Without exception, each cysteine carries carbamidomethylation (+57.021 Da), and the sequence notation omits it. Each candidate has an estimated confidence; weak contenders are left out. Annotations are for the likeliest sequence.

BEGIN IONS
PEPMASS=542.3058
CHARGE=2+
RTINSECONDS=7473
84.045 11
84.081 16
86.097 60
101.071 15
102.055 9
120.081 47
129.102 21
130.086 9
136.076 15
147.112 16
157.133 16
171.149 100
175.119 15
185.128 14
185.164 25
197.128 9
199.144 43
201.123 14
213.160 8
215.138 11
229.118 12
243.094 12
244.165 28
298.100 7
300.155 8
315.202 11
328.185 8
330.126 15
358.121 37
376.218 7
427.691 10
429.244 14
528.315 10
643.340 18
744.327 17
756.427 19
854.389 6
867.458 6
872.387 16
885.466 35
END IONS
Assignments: 84.045: imm(E-H2O), 84.081: imm(K-NH3), 86.097: imm(L/I), 102.055: imm(E), 129.102: y1-H2O, 130.086: y1-NH3, 147.112: y1, 171.149: a2, 199.144: b2, 201.123: int. VE-CO, 229.118: int. VE, 244.165: y2, 315.202: y3, 328.185: b3, 429.244: y4, 528.315: y5, 643.340: y6, 756.427: y7, 867.458: y8-H2O, 885.466: y8
Call: VVEIDVNAPK [0.99]
Molecular formula: C48H82N12O16
Theoretical neutral mass: 1082.5972 Da
Matched intensity: 60%
Cleavages seen: 8 of 9
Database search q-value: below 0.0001
Source protein: Pdgfa-associated protein 1a (pdap1a, Q7SZD2)
Precursor neutral mass: 1082.597 Da
Order taken from the database: none

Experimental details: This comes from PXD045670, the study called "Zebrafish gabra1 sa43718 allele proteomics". The sample is from Danio rerio. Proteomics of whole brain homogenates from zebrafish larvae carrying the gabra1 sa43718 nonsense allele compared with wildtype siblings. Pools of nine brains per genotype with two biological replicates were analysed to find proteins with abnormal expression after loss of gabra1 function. The sample: material: whole brain homogenate. Proteolytic enzyme: trypsin. Note that the instrument was Q Exactive.